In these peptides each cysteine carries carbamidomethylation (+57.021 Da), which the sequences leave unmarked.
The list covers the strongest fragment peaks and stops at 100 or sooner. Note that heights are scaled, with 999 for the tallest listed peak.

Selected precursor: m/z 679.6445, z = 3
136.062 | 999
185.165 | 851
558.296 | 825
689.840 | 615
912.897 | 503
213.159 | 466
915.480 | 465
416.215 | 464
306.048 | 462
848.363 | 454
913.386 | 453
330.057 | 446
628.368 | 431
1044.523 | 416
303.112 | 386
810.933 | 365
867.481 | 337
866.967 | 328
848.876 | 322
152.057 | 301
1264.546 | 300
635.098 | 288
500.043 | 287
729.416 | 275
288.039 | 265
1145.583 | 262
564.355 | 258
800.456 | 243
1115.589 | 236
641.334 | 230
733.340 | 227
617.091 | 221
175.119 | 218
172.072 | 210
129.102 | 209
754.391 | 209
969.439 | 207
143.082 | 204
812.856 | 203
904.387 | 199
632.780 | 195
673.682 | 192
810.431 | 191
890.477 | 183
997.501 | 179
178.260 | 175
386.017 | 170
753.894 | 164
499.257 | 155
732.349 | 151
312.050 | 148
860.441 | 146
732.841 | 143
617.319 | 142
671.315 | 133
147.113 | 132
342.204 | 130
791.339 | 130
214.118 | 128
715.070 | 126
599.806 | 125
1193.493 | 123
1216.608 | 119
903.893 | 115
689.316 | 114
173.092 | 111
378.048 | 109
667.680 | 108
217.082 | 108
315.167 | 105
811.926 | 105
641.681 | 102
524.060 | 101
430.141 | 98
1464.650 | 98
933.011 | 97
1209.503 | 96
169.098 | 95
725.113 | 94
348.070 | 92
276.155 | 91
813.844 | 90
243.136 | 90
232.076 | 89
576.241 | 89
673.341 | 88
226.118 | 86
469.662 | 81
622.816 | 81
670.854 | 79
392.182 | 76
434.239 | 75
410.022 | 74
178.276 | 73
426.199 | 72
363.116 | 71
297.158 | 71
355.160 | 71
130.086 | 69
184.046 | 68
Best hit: VLEACSIACNKNTCPGDK, confident, 99%
Modifications: only the fixed ones
Chemical formula: C81H137N25O30S3
Theoretical neutral mass: 2035.9125 Da
Precursor error: -0.4 ppm
Matched intensity: 26%
Cleavages seen: 12 of 17
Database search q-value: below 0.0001
Source protein: Serine hydroxymethyltransferase, cytosolic (Shmt1, P50431)
Identified fragments: 147.113 y1; 416.215 y4; 576.241 y5; 791.339 y7; 1193.493 y10; 1264.546 y11; 632.780 y11++; 689.316 y12++; 1464.650 y13; 732.841 y13++; 812.856 y14++; 848.363 y15++; 912.897 y16++; 969.439 y17++; 213.159 b2; 342.204 b3; 129.102 y1-H2O; 130.086 y1-NH3; 903.893 y16-H2O++; 904.387 y16-NH3++; 185.165 a2; 430.141 internal CPGD; 733.340 y13++ isotope
Likely also present: AAATEDATPAALEK (2+), giving 143.082 b2; 214.118 b3; 276.155 y2; 315.167 b4; 628.368 y6; 729.416 y7; 800.456 y8; 915.480 y9; 1044.523 y10; 1216.608 y12

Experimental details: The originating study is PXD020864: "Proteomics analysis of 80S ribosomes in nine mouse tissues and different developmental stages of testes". This sample is of Mus musculus origin. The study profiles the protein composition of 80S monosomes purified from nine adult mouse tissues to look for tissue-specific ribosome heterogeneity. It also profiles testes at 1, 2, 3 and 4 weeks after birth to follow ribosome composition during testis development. The sample: material: liver; time: adult; extract: 80S ribosome (monosome) proteins. enzyme=trypsin. Measured on Orbitrap Fusion Lumos (HCD).